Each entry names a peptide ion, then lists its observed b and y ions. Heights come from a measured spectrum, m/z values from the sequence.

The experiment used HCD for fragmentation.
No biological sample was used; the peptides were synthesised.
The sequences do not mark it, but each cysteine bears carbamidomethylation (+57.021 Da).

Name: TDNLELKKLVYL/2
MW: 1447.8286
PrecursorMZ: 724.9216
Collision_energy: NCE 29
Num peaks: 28
132.102 5 y1
217.082 24 b2
295.165 100 y2
331.125 48 b3
394.234 4 y3
444.209 18 b4
471.766 1 b8^2
503.321 1 y8^2
507.318 1 y4
528.308 8 b9^2
559.863 4 y9^2
573.251 15 b5
577.843 29 b10^2
616.884 36 y10^2
635.413 13 y5
659.374 24 b11^2
674.398 9 y11^2
686.336 8 b6
763.508 14 y6
814.430 2 b7
876.592 15 y7
942.525 9 b8
1005.634 17 y8
1055.609 15 b9
1118.718 4 y9
1154.678 36 b10
1232.761 2 y10
1317.741 1 b11

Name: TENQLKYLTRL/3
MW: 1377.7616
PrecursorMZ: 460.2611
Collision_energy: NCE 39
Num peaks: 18
231.098 25 b2
288.203 8 y2
333.203 1 y5^2
345.140 5 b3
389.251 65 y3
397.250 9 y6^2
439.224 1 b7^2
453.792 2 y7^2
473.199 4 b4
502.335 58 y4
517.821 1 y8^2
574.843 5 y9^2
586.283 1 b5
639.364 2 y10^2
665.398 100 y5
793.493 58 y6
906.577 27 y7
1034.636 4 y8

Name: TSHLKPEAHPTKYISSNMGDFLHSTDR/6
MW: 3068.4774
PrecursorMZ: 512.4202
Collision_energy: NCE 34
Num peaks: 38
175.119 44 y1
189.087 8 b2
220.119 1 b4^2
284.166 12 b5^2
290.146 2 y2
308.146 71 y5^2
326.146 36 b3
364.688 22 y6^2
391.194 16 y3
393.513 2 y10^3
397.214 2 b7^2
400.544 1 b11^3
432.732 1 b8^2
438.222 32 y7^2
439.230 21 b4
443.242 4 b12^3
478.226 94 y4
495.736 22 y8^2
497.597 3 b13^3
501.262 27 b9^2
524.246 100 y9^2
535.291 5 b14^3
549.788 1 b10^2
564.302 5 b15^3
589.767 22 y10^2
593.313 2 b16^3
600.312 6 b11^2
615.284 81 y5
631.327 4 b17^3
646.788 4 y11^2
664.359 4 b12^2
728.369 18 y6
745.891 2 b13^2
793.420 5 b7
875.437 7 y7
990.464 2 y8
1001.516 6 b9
1047.485 5 y9

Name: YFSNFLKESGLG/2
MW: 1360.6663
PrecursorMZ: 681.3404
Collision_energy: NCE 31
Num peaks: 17
189.123 28 y2
246.145 3 y3
311.139 92 b2
333.177 4 y4
398.171 16 b3
512.214 3 b4
590.314 73 y6
659.282 16 b5
703.398 62 y7
772.366 8 b6
850.467 38 y8
964.510 28 y9
1029.504 8 b8
1051.542 100 y10
1116.536 3 b9
1173.557 33 b10
1198.610 11 y11

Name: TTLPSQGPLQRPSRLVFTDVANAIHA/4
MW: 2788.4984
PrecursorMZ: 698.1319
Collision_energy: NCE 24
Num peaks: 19
203.103 11 b2
227.114 7 y2
263.143 1 y5^2
316.187 2 b3
413.239 1 b4
632.346 1 y17^3
682.370 1 b13^2
695.383 1 y7
702.392 1 y19^3
721.399 4 y20^3
764.085 2 y21^3
793.096 5 y22^3
793.764 5 b22^3
817.443 1 b23^3
825.447 100 y23^3
863.142 16 y24^3
896.824 1 y25^3
911.458 1 y9
1237.667 1 y23^2

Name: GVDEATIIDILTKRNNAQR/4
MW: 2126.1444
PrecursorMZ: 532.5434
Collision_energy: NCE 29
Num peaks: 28
157.097 46 b2
175.119 3 y1
272.124 15 b3
367.548 1 y9^3
379.704 2 y6^2
401.167 3 b4
405.242 5 y10^3
443.585 2 y11^3
443.752 2 y7^2
472.204 2 b5
481.279 12 y12^3
494.276 9 y8^2
518.974 16 y13^3
550.818 13 y9^2
552.657 36 y14^3
573.251 1 b6
576.336 53 y15^3
602.300 1 y5
607.360 21 y10^2
619.350 13 y16^3
651.685 31 b18^3
657.692 100 y17^3
664.873 50 y11^2
721.415 88 y12^2
777.957 43 y13^2
828.481 43 y14^2
864.000 37 y15^2
914.447 1 b9

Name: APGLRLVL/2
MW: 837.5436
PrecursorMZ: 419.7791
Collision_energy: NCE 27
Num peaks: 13
132.102 9 y1
169.097 7 b2
226.119 1 b3
231.170 2 y2
354.232 4 b7^2
384.261 100 y7^2
495.304 1 b5
500.355 4 y4
608.388 4 b6
613.440 4 y5
670.461 59 y6
707.456 5 b7
767.514 15 y7

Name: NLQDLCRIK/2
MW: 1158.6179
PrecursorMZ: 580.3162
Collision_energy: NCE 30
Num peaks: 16
147.113 13 y1
228.134 33 b2
260.197 5 y2
345.210 2 y5^2
356.193 17 b3
416.298 11 y3
450.721 7 b7^2
466.753 39 y7^2
471.220 10 b4
523.295 41 y8^2
576.329 23 y4
689.413 33 y5
804.440 73 y6
900.436 9 b7
932.498 100 y7
1013.520 8 b8

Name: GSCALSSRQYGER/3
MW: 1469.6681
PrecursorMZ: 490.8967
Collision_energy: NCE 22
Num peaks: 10
145.061 15 b2
175.119 3 y1
305.091 11 b3
376.129 12 b4
448.223 12 y7^2
489.213 6 b5
491.739 100 y8^2
548.281 60 y9^2
583.799 98 y10^2
663.815 80 y11^2

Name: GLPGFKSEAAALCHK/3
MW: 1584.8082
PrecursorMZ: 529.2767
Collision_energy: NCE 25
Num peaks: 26
147.113 1 y1
171.113 8 b2
268.166 1 b3
279.147 1 y4^2
284.172 1 y2
314.665 2 y5^2
325.187 1 b4
350.184 3 y6^2
385.703 4 y7^2
444.202 4 y3
479.753 1 b10^2
493.740 1 y9^2
515.272 1 b11^2
557.286 5 y4
557.787 1 y10^2
628.324 6 y5
631.322 4 y11^2
659.832 11 y12^2
699.361 7 y6
708.359 100 y13^2
770.398 2 y7
816.425 1 b8
887.462 2 b9
958.499 1 b10
986.472 2 y9
1029.536 1 b11

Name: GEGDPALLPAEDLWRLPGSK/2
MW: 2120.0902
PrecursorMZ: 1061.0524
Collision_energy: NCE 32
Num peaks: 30
187.071 4 b2
234.145 1 y2
244.093 2 b3
291.166 1 y3
359.120 6 b4
388.219 10 y4
456.173 2 b5
501.303 2 y5
527.210 8 b6
640.294 22 b7
657.404 3 y6
684.867 6 y12^2
741.409 3 y13^2
753.378 16 b8
797.951 1 y14^2
843.484 3 y7
881.996 9 y16^2
939.510 1 y17^2
956.568 11 y8
968.020 1 y18^2
1071.595 5 y9
1200.637 2 y10
1271.674 4 y11
1368.727 100 y12
1481.811 20 y13
1594.895 5 y14
1620.802 1 b15
1665.932 2 y15
1733.886 1 b16
1762.985 2 y16